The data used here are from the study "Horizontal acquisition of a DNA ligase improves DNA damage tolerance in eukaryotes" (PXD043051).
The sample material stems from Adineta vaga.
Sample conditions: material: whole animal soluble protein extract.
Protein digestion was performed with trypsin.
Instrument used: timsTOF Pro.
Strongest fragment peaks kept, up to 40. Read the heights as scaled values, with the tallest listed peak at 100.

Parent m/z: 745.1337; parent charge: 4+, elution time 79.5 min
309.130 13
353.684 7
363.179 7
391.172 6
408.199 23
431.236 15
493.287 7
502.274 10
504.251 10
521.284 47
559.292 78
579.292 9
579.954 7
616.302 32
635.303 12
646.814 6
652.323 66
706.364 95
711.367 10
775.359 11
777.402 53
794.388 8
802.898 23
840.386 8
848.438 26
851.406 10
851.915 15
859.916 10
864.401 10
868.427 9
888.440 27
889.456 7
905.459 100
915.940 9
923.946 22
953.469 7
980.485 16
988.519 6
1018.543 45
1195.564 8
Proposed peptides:
1) NHGVIMPDANKEQALNQLVGAAFGAAGQR 70%
2) NHGVIMPDANKEQALNQVLGAAFGAAGQR 20%
Two adjacent residues could be the other way round.
Observed mass: 2976.506 Da
Fragment ions, taking the likeliest candidate: [(431.236, "y4"), (502.274, "y5"), (559.292, "y6"), (706.364, "y7"), (353.684, "y7 2+"), (777.402, "y8"), (848.438, "y9"), (905.459, "y10"), (309.130, "b3"), (408.199, "b4"), (521.284, "b5"), (652.323, "b6"), (864.401, "b8"), (888.440, "y10-NH3"), (391.172, "b4-NH3"), (504.251, "b5-NH3"), (635.303, "b6-NH3"), (493.287, "a5")]